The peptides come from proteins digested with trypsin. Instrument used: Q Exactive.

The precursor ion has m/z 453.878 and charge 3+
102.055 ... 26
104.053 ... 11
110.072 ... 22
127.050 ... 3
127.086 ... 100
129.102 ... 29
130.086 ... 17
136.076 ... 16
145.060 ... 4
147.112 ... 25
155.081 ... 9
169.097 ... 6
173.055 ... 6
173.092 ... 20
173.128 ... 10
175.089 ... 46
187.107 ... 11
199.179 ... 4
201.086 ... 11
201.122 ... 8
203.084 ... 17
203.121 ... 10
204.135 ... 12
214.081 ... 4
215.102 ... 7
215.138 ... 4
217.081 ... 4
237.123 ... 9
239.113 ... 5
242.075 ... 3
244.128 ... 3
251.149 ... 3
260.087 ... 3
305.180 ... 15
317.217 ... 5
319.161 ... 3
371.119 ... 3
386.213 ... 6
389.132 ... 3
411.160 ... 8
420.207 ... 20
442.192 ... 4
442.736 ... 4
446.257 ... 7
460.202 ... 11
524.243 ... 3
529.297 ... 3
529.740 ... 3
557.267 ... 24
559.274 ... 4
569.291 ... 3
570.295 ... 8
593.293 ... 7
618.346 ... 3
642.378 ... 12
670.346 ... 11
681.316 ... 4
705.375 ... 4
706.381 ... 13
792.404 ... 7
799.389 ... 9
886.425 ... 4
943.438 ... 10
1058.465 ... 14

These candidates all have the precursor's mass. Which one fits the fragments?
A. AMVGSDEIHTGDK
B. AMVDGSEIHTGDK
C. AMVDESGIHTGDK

Answer: B, AMVDGSEIHTGDK. Counting the matched b and y ions gives 9 for A, 11 for B and 9 for C.

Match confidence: high, 99%
Fragment assignments:
147.112: y1
319.161: y3
420.207: y4
557.267: y5
670.346: y6
799.389: y7
886.425: y8
943.438: y9
1058.465: y10
529.740: y10++
203.084: b2
129.102: y1-H2O
130.086: y1-NH3
244.128: y2-H2O
175.089: a2
242.075: int(DGS-H2O)
260.087: int(DGS)
389.132: int(DGSE)
411.160: int(HTGD)
102.055: E immonium
104.053: M immonium
110.072: H immonium
Looks chimeric with: KDTDVEVTYTGK (3+, m/z 452.56): y2 204.135, y3 305.180, b4 460.202, b5 559.274, y5 569.291